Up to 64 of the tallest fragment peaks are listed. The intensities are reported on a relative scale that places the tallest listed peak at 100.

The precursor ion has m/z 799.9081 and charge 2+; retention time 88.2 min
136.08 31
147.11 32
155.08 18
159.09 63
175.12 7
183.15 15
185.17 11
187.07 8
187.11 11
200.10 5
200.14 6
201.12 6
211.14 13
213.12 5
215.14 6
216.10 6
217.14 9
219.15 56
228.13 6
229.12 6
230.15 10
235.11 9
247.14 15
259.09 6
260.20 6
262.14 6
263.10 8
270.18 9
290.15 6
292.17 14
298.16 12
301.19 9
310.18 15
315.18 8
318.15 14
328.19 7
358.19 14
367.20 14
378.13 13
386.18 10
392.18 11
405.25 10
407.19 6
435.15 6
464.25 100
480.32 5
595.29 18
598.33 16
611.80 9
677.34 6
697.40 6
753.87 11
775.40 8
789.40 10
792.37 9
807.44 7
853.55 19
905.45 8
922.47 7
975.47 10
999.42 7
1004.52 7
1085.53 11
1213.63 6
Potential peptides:
- AGAWKYDIVMPGYK: 99%
Modified residues: none | Formula: C76H111N17O19S | Mass error: +3.4 ppm | Bonds covered: 11 of 13 | Protein match: DegT/DnrJ/EryC1/StrS aminotransferase family protein (HMPREF0397_1958, D5RFH3) | Protein positions: 251-264 | Organism: Fusobacterium nucleatum | Observed mass: 1597.802 Da | Residues whose order the peaks leave open: A1-A3
Peak identities: 147.11 is y1, 310.18 is y2, 367.20 is y3, 464.25 is y4, 595.29 is y5, 807.44 is y7, 922.47 is y8, 1085.53 is y9, 1213.63 is y10, 200.10 is b3, 386.18 is b4, 677.34 is b6, 792.37 is b7, 905.45 is b8, 1004.52 is b9, 292.17 is y2-H2O, 358.19 is a4, 155.08 is int PG, 201.12 is int DI-CO, 229.12 is int DI, 315.18 is int WK, 318.15 is int PGY, 328.19 is int DIV, 392.18 is int YDI, 407.19 is int KYD, 136.08 is immonium Y, 159.09 is immonium W

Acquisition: The sample comes from Fusobacterium nucleatum subsp. nucleatum ATCC 23726. Sample conditions: strain: ATCC 23726; material: cells; genome: NZ_CP028109.1. The digest was prepared with trypsin. For these measurements the instrument was Orbitrap Fusion and fragmentation was done by HCD.